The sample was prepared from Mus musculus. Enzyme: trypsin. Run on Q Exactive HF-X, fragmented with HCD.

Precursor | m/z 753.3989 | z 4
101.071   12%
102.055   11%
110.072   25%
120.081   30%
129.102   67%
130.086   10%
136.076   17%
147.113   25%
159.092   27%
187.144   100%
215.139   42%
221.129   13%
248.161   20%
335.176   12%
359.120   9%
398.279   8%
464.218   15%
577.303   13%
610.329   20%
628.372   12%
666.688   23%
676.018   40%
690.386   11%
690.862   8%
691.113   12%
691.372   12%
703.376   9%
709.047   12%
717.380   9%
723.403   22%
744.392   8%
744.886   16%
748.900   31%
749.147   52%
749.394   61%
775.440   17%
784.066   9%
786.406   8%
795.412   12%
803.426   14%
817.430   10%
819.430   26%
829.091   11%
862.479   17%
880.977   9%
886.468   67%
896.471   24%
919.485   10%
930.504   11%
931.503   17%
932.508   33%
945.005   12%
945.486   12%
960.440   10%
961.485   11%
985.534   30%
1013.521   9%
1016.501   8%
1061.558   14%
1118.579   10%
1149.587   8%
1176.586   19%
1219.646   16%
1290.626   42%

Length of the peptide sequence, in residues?
It contains 26 residues.

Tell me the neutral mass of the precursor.
By the relation M = (m/z − 1.00728) × 4, M is 3009.566 Da.

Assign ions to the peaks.
101.071 imm Q; 102.055 imm E; 110.072 imm H; 120.081 imm F; 129.102 y1-H2O; 130.086 y1-NH3; 136.076 imm Y; 147.113 y1; 159.092 imm W; 248.161 y2; 398.279 b4; 610.329 y10^2+; 628.372 b6; 676.018 b18^3+; 703.376 y11^2+; 709.047 b19^3+; 723.403 y6; 748.900 precursor-H2O^4+; 749.147 precursor-NH3^4+; 749.394 precursor-NH3^4+ M+1; 775.440 b7; 803.426 b15^2+; 862.479 b8; 880.977 y14^2+; 886.468 y7; 896.471 b16^2+; 919.485 b9; 931.503 y15^2+; 945.005 b17^2+; 961.485 y25^3+; 985.534 y8; 1013.521 b18^2+; 1118.579 y19^2+; 1149.587 b11; 1219.646 y10

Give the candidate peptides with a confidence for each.
KGVLETFSGTETNKIWPHVYSFLQTK
Posterior probability: 0.99
Likely also present: TLNDELEIIEGMK (2+, m/z 752.88): 215.139 b2; 335.176 y3; 464.218 y4; 577.303 y5; 690.386 y6; 819.430 y7; 932.508 y8; 1061.558 y9; 1176.586 y10; 1290.626 y11